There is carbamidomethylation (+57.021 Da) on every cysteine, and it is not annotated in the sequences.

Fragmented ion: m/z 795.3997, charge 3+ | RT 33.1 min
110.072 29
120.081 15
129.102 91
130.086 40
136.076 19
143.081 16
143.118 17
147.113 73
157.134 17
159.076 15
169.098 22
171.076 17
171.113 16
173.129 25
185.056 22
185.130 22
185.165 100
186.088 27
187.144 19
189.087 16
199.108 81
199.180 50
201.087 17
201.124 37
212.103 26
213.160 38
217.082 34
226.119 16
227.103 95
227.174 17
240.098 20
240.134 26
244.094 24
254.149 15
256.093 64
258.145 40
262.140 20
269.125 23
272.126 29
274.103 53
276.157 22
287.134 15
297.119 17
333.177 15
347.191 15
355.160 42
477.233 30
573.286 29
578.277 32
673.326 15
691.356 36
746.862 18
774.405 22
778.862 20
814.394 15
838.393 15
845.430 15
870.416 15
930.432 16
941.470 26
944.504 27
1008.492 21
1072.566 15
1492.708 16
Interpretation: LVSEGQTLPEM(+15.99)EIHLQTDAEK (90%)
Calculated monoisotopic mass: 2383.1577 Da; Mass error: +8.2 ppm; Intensity explained: 36%; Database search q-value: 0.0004; Protein: Histidine kinase/HSP90-like ATPase domain-containing protein (TRAP1, A0ABI7WSF0); Location: 145-165; Observed mass: 2383.177 Da
Peak annotations: 147.113 -> y1 | 276.157 -> y2 | 347.191 -> y3 | 941.470 -> y8 | 778.862 -> y13++ | 213.160 -> b2 | 129.102 -> y1-H2O | 130.086 -> y1-NH3 | 258.145 -> y2-H2O | 673.326 -> y6-H2O | 185.165 -> a2 | 256.093 -> internal SEG-H2O | 269.125 -> internal GQT-H2O | 274.103 -> internal SEG | 287.134 -> internal GQT | 110.072 -> immonium H

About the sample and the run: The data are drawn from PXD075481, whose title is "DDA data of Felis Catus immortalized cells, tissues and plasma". The sample is from Felis catus. Conditions of this sample: material: brain tissue; health: healthy. The digestion used trypsin. Which instrument and fragmentation? Q Exactive HF and HCD.